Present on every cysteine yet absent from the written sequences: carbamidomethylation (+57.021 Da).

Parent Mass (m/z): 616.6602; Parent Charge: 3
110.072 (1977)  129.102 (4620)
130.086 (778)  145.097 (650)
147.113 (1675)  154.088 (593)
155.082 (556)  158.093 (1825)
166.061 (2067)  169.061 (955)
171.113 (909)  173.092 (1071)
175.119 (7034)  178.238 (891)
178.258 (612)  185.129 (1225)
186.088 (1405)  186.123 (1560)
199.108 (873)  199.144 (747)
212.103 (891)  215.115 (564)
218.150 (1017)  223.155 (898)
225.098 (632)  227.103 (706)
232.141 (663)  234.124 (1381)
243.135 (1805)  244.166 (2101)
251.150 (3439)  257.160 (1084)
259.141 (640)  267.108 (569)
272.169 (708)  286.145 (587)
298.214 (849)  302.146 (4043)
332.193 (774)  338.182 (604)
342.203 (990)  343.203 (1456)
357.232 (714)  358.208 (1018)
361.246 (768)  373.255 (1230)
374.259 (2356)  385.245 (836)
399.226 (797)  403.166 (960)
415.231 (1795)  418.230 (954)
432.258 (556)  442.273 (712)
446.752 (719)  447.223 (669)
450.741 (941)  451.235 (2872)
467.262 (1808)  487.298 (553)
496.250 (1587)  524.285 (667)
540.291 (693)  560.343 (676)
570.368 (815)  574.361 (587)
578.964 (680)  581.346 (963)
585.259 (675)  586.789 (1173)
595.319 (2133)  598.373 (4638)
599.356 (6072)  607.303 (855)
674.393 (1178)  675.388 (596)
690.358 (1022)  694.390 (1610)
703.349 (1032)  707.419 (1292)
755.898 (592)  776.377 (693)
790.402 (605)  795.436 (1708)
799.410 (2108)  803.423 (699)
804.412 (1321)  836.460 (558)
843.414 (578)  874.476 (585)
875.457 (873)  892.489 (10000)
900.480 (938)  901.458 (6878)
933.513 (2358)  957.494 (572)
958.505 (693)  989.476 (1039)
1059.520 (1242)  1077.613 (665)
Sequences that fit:
1. IHSSSGTTGKPTVVGYTR (confident)
Chemical formula: C79H130N24O27
Calculated monoisotopic mass: 1846.9537 Da
Intensity explained: 28%
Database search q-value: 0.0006
Protein: Phenylacetate-coenzyme A ligase (Moth_0513, Q2RL46)
Residues whose order the peaks leave open: S4-T8, G9-K10, G15-T17
Fragment assignments:
- 110.072: imm. H
- 158.093: y1-NH3
- 175.119: y1
- 223.155: a2
- 251.150: b2
- 259.141: y2-NH3
- 338.182: b3
- 446.752: y8(2+)
- 496.250: y4
- 578.964: y17(3+)
- 595.319: y5
- 694.390: y6
- 755.898: y15(2+)
- 790.402: y16-H2O(2+)
- 795.436: y7
- 799.410: y16(2+)
- 874.476: y8-H2O
- 875.457: y8-NH3
- 892.489: y8
- 1077.613: y10
Another precursor seems to contribute: EGSGPENAQTLK [z=2] - y1 147.113, y3 361.246, y5 560.343, y7 803.423, y8 900.480, y9 957.494

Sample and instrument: This sample is of Moorella thermoacetica ATCC 39073 origin. Conditions of this sample: strain: ATCC 39073. Proteolytic enzyme: trypsin. These are HCD spectra acquired on Orbitrap Fusion Lumos.